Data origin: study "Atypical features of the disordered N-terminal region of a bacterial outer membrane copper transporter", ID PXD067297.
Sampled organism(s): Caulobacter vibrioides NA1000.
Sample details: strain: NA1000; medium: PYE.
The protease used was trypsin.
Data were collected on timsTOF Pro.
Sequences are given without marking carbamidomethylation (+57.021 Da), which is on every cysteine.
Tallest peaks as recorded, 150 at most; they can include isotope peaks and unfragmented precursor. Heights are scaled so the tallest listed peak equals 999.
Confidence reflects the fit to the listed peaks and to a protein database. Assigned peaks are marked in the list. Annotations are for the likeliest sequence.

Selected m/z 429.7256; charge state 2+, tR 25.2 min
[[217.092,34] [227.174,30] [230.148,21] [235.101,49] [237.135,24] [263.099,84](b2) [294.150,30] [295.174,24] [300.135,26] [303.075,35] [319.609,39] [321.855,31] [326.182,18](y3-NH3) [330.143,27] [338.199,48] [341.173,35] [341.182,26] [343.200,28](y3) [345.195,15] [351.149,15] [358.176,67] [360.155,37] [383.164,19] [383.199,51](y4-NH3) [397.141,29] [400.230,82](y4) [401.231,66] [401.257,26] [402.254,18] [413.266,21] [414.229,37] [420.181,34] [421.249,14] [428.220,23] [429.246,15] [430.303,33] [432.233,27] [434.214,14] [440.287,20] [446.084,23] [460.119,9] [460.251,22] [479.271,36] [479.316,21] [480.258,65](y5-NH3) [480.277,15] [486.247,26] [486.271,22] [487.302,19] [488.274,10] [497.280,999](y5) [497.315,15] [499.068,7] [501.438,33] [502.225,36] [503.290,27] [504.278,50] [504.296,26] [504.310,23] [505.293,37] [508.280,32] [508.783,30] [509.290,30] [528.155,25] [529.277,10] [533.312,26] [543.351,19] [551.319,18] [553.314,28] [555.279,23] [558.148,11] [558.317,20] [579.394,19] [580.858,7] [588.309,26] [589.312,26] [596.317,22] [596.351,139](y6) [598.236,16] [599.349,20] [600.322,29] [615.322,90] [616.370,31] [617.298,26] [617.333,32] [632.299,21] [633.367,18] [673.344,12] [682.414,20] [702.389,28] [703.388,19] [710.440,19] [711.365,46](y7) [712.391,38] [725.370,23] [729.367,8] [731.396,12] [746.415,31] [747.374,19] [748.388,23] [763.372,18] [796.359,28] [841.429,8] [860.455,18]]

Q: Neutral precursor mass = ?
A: It comes to 857.437 Da, via (m/z − 1.00728) × 2.

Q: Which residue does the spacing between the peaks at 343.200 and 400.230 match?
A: gap=57.030; residue=glycine (G); residue mass=57.021

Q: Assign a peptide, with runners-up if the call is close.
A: FDVPGPAR
Posterior probability: 98%
Other contenders: none

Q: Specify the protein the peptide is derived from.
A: Heme:hemopexin-binding protein (CCNA_00639, A0A0H3C583), residues 485 to 492.

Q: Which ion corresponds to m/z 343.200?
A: At m/z 343.200: y3, corresponding to the last 3 residues (PAR), charge 1+.

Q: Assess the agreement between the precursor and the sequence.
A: Calculated m/z 429.7271 implies an error of -3.4 ppm.